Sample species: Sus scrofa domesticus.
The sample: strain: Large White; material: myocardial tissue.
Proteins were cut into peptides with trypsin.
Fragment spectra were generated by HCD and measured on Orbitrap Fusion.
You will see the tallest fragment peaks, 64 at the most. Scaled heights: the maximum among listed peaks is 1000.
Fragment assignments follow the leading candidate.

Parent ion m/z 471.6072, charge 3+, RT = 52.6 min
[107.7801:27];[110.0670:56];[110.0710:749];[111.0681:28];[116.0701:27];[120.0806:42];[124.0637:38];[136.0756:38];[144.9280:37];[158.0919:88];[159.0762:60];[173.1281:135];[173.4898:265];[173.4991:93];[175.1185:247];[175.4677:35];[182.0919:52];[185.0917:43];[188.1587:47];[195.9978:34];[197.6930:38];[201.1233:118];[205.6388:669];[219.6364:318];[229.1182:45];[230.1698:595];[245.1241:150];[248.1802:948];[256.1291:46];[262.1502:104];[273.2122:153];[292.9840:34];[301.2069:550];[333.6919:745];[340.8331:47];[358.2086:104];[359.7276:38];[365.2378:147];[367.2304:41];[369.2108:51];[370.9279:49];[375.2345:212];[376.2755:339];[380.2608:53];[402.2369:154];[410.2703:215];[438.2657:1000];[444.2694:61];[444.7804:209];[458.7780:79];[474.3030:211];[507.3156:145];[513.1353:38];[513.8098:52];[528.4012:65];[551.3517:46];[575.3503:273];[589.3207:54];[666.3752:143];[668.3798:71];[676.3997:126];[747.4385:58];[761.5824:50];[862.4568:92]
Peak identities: 110.0710 imm(H), 201.1233 int(LD-CO), 219.6364 b2++, 229.1182 int(LD), 230.1698 intact tag, 273.2122 a1, 301.2069 b1, 333.6919 b4++, 376.2755 y1, 410.2703 a2, 438.2657 b2, 551.3517 b3, 666.3752 b4, 747.4385 y4
Candidate: [TMT6plex]-AHLDEEIK[TMT6plex]
Match confidence: more likely than not, 80%